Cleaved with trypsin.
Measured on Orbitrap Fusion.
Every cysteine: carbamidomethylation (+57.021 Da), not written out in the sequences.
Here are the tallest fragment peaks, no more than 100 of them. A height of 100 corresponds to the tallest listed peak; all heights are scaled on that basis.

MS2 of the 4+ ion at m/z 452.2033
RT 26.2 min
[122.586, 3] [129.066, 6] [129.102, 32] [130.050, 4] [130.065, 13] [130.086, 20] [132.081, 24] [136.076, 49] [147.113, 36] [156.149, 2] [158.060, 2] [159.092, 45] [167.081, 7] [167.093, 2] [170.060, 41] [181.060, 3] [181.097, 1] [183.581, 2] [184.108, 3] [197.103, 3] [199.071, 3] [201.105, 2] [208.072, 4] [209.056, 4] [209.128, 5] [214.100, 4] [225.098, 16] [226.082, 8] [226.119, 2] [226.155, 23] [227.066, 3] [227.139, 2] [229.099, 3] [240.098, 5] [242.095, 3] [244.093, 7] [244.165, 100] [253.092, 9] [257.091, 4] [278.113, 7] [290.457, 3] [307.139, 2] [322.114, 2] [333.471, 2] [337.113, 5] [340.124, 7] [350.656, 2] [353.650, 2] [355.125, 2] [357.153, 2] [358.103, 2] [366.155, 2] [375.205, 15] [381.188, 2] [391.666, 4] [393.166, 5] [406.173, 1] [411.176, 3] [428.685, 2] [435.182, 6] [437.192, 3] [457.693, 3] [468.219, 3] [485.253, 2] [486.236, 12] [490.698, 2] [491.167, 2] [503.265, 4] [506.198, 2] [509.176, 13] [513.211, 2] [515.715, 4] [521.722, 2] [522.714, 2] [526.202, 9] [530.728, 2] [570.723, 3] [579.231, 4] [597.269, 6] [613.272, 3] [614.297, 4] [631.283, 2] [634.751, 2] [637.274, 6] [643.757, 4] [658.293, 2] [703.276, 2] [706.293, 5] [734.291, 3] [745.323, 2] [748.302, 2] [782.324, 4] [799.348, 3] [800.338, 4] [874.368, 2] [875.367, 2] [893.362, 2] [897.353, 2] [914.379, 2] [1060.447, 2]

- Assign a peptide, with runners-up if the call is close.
  WSHDKYNENEQMPK (confidence 99%)

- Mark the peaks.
  122.586 -> y2++, 129.102 -> y1-H2O, 130.086 -> y1-NH3, 136.076 -> imm(Y), 147.113 -> y1, 159.092 -> imm(W), 197.103 -> internal SH-CO, 201.105 -> internal MP-CO, 225.098 -> internal SH, 226.082 -> internal NE-H2O, 226.155 -> y2-H2O, 227.139 -> y2-NH3, 229.099 -> internal MP, 244.093 -> internal NE, 244.165 -> y2, 253.092 -> internal HD, 278.113 -> internal YN, 322.114 -> internal SHD-H2O, 340.124 -> internal SHD, 375.205 -> y3, 381.188 -> internal HDK, 393.166 -> b3-H2O, 411.176 -> b3, 435.182 -> b10+++, 457.693 -> b7-NH3++, 468.219 -> internal SHDK, 485.253 -> y4-H2O, 486.236 -> y4-NH3, 503.265 -> y4, 521.722 -> b8-H2O++, 526.202 -> b4, 530.728 -> b8++, 579.231 -> b9-NH3++, 614.297 -> y5-H2O, 637.274 -> b5-NH3, 643.757 -> b10-NH3++, 799.348 -> b6-H2O, 800.338 -> b6-NH3, 914.379 -> b7-NH3, 1060.447 -> b8